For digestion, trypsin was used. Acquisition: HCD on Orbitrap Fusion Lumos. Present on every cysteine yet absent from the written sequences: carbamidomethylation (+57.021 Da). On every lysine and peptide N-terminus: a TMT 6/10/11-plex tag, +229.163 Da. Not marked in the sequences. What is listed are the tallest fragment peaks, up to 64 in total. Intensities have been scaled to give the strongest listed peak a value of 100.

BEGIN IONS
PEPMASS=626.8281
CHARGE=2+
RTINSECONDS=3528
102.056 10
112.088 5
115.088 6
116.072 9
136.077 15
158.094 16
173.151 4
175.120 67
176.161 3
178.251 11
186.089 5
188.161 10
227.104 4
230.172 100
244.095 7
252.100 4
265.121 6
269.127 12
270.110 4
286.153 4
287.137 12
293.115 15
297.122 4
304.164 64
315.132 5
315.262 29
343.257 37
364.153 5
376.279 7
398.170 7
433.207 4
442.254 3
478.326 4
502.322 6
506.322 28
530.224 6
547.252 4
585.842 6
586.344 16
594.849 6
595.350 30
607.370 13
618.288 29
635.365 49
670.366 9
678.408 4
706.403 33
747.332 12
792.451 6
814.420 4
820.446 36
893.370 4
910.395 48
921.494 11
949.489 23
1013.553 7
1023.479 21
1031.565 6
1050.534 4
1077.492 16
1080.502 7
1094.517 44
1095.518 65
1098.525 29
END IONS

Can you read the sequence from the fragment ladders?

The precursor ion at m/z 626.8281 carries charge 2+, so its neutral mass is 1251.642 Da.

y ions, from the C-terminus, starting at water plus a proton (19.018):
y1 175.120: +156.102 = R
y2 304.164: +129.044 = E
y3 433.207: +129.043 = a mass that would fit E
y4 547.252: +114.045 = N
y5 618.288: +71.036 = A
y6 747.332: +129.044 = E
y7 910.395: +163.063 = Y
Mass difference, last y ion to MH+: 342.25 = L/I with the terminal +229.16

b-ion series, N-terminus onward, starting at 1.007 (a proton):
b1 343.257: +342.250 = L/I with the terminal +229.16
b2 506.322: +163.065 = Y
b3 635.365: +129.043 = E
b4 706.403: +71.038 = A
b5 820.446: +114.043 = N
b6 949.489: +129.043 = a mass that would fit E
From the last b ion to the whole peptide (MH+, less water): 285.15 = a gap (could be E + R, or V + W, in either order)

The steps fix LYEAN<129.043>ER, where a mass stands for residues that they leave open. Leu and Ile weigh the same, so both are written L.

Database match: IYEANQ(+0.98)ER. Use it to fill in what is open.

129.043: Q(+0.98), 129.043 by calculation
Its calculated mass is 1251.630 Da, and the precursor gives 1251.642.

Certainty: 0.99
Peaks accounted for:
175.120,y1
304.164,y2
433.207,y3
547.252,y4
618.288,y5
747.332,y6
910.395,y7
343.257,b1
506.322,b2
635.365,b3
706.403,b4
820.446,b5
949.489,b6
158.094,y1-NH3
286.153,y2-H2O
287.137,y2-NH3
530.224,y4-NH3
265.121,y4-H2O^2
893.370,y7-NH3
315.262,a1
478.326,a2
607.370,a3
678.408,a4
792.451,a5
921.494,a6
186.089,int(AN)
244.095,int(NQ(+0.98))
293.115,int(YE)
297.122,int(EAN-H2O)
315.132,int(EAN)
364.153,int(YEA)
102.056,imm. E
112.088,imm. R-NH3
136.077,imm. Y
230.172,tag ion